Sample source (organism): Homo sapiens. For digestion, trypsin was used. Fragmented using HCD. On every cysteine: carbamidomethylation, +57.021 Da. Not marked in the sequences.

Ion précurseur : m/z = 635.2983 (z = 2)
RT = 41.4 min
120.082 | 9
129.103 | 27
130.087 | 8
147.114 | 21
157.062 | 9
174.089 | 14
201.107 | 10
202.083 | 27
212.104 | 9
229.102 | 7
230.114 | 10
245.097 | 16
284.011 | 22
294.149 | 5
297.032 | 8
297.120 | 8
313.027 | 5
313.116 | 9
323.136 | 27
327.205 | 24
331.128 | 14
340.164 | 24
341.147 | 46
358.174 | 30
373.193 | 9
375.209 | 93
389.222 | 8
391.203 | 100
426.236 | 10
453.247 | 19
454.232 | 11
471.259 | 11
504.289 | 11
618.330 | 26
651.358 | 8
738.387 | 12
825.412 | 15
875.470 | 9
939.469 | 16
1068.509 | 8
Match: NSENSSFLPM(+15.99)K, 0.99
Modified residues: oxidation on M10
Theoretical neutral mass: 1268.5707 Da
Measured neutral mass: 1268.582 Da
Peak labels: 391.203 [y3], 129.103 [y1-H2O], 202.083 [b2], 327.205 [y3-CH4SO], 147.114 [y1], 939.469 [y8], 331.128 [b3], 174.089 [a2], 738.387 [y6], 504.289 [y4], 313.116 [b3-H2O], 373.193 [y3-H2O], 120.082 [immonium F], 875.470 [y8-CH4SO], 651.358 [y5], 130.087 [y1-NH3], 1068.509 [y9], 294.149 [y2]